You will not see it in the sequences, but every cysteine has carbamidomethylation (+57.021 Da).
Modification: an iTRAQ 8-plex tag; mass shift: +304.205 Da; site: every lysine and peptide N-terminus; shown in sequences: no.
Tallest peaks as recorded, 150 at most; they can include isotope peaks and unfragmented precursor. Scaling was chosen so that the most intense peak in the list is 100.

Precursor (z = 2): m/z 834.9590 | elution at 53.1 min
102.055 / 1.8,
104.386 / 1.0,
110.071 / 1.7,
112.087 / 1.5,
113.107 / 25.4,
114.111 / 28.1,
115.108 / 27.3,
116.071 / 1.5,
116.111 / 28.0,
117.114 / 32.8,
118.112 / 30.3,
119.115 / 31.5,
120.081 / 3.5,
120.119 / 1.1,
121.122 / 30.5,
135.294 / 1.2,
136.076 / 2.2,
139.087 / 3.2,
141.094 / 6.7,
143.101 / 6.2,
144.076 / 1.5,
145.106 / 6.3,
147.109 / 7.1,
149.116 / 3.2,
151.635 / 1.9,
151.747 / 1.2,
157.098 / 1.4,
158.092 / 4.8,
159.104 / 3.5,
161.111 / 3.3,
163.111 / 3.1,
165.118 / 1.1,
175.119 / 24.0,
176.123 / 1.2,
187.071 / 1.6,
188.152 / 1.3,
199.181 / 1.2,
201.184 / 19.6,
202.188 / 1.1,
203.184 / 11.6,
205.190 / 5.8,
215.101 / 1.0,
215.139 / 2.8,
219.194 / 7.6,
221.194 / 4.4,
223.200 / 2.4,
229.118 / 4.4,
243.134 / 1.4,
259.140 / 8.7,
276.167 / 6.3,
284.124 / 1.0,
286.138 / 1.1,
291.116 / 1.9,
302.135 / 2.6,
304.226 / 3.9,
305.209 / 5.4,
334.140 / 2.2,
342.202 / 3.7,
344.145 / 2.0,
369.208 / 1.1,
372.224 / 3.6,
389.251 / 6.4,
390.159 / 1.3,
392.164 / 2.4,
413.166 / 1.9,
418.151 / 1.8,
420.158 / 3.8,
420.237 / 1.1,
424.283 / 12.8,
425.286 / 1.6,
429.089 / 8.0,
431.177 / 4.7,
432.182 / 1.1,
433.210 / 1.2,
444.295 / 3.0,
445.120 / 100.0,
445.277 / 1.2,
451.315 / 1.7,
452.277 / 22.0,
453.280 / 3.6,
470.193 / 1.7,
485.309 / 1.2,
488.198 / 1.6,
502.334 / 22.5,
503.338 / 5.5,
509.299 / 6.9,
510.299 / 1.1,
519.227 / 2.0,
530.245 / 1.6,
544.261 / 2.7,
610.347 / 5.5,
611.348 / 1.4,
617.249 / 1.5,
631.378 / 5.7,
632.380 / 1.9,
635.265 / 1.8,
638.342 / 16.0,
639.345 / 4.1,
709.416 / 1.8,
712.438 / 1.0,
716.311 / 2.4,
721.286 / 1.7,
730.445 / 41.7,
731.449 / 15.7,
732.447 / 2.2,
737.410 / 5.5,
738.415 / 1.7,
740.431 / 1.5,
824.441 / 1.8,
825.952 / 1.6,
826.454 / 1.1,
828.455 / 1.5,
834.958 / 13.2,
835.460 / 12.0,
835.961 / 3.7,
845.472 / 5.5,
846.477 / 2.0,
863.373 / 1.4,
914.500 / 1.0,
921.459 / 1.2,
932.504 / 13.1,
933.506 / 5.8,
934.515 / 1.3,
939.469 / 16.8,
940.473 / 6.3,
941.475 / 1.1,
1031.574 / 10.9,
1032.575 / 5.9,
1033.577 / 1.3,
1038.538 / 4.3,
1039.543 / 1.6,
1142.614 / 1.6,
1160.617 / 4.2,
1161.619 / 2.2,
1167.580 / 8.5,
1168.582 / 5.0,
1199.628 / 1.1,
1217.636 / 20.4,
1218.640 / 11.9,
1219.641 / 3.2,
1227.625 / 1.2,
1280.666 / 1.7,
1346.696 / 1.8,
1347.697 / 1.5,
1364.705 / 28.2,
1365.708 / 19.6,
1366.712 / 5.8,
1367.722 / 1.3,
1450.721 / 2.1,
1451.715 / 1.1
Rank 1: FGEVSDVEIITR
Confidence in the match: 99%
Bond coverage: 11 of 11
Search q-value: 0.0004
Interpreted peaks:
175.12,y1
276.17,y2
389.25,y3
502.33,y4
631.38,y5
730.45,y6
845.47,y7
932.50,y8
1031.57,y9
1160.62,y10
1217.64,y11
452.28,b1
509.30,b2
638.34,b3
737.41,b4
824.44,b5
939.47,b6
1038.54,b7
1167.58,b8
1280.67,b9
158.09,y1-17
259.14,y2-17
372.22,y3-17
485.31,y4-17
712.44,y6-18
914.50,y8-18
1142.61,y10-18
1199.63,y11-18
921.46,b6-18
424.28,a1
610.35,a3
709.42,a4
825.95,parent-18^2+
834.96,parent^2+
187.07,int GE
215.10,int DV
215.14,int IT
229.12,int EV
243.13,int EI
284.12,int VSD-18
286.14,int GEV
302.14,int VSD
342.20,int VEI
344.15,int DVE
431.18,int EVSD
102.06,imm E
112.09,imm R-17
305.21,cleaved tag
113.11,tag reporter
114.11,tag reporter
115.11,tag reporter
116.11,tag reporter
117.11,tag reporter
118.11,tag reporter
119.12,tag reporter
120.12,tag reporter
121.12,tag reporter
176.12,y1 13C
425.29,a1 13C
432.18,int EVSD 13C
453.28,b1 13C
503.34,y4 13C
510.30,b2 13C
611.35,a3 13C
632.38,y5 13C
639.35,b3 13C
731.45,y6 13C
732.45,y6 13C2
738.42,b4 13C
826.45,parent-18^2+ 13C
835.46,parent^2+ 13C
835.96,parent^2+ 13C2
846.48,y7 13C
933.51,y8 13C
934.52,y8 13C2
940.47,b6 13C
941.48,b6 13C2
1032.58,y9 13C
1033.58,y9 13C2
1039.54,b7 13C
1161.62,y10 13C
1168.58,b8 13C
1218.64,y11 13C
1219.64,y11 13C2

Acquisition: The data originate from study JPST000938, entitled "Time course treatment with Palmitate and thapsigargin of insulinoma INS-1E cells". The analysed material came from Rattus rattus. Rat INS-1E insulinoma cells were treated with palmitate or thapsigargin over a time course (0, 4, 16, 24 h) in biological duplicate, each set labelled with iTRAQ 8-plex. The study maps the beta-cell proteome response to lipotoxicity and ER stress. Sample conditions: material: INS-1E insulinoma cells; strain: INS-1E. The peptides come from proteins digested with trypsin. These are HCD spectra acquired on LTQ Orbitrap Velos.